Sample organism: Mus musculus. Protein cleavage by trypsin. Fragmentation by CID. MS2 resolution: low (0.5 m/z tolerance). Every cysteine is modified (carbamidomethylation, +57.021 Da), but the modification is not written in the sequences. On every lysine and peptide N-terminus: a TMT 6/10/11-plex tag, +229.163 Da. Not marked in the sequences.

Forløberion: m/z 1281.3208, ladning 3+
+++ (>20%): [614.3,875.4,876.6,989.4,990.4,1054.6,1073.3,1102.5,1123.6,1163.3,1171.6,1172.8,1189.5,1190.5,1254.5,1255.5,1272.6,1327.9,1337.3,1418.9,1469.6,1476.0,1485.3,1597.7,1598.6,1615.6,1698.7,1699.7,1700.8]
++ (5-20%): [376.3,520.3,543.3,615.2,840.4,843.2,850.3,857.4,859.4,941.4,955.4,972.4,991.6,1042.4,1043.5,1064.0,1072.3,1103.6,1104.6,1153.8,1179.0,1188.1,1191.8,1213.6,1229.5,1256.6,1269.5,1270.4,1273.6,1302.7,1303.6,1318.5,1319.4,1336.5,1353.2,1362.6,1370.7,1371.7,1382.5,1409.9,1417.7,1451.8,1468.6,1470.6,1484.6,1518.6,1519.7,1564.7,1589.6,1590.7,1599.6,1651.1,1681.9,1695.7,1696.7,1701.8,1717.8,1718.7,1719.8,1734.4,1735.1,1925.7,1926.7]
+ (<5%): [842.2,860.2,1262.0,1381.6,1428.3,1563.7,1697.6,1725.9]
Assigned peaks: 875.4 is y6 | 989.4 is y7 | 990.4 is y7 isotope | 1699.7 is y14-18 | 1189.5 is y9 | 1171.6 is b9 | 1698.7 is b14 | 1190.5 is y9 isotope | 1272.6 is b10 | 614.3 is b4 | 1597.7 is b13 or b28^2 | 1102.5 is y8 | 1254.5 is b10-18 | 1103.6 is y8 isotope | 1273.6 is b10 isotope | 1468.6 is b12 | 1336.5 is y23^2 | 615.2 is b4 isotope | 1370.7 is b24^2 | 1484.6 is b26^2 | 1270.4 is b22^2 | 1718.7 is y14 isotope | 543.3 is b3 | 1417.7 is y11 | 1717.8 is y14 | 520.3 is y3 | 859.4 is y14^2 | 1519.7 is y12 isotope | 1302.7 is y10 | 1072.3 is y18^2 | 857.4 is y6-18 | 941.4 is b7 | 1042.4 is b8 | 840.4 is b6 | 1518.6 is y12 | 1589.6 is y13 | 972.4 is y7-17 | 376.3 is y1 | 1590.7 is y13 isotope
Possible peptides:
1) AELAPETTETPVETPETVQATDLSLNPEEGSK (confident, 99%)
Mods: only the fixed ones; Chemical formula: C159[13C]8H271N37[15N]2O63; Monoisotopic mass: 3840.9410 Da; Precursor error: -0.1 ppm; Share of listed intensity explained: 48%; Protein match: Proline-rich transmembrane protein 2 (Prrt2, E9PUL5); Location: 65-96; Organism: Mus musculus; Neutral mass: 3840.941 Da; Order taken from the database: A1-L3, P5-E6, P11-V12, E13-T14, P15-V18, P27-E29, G30-S31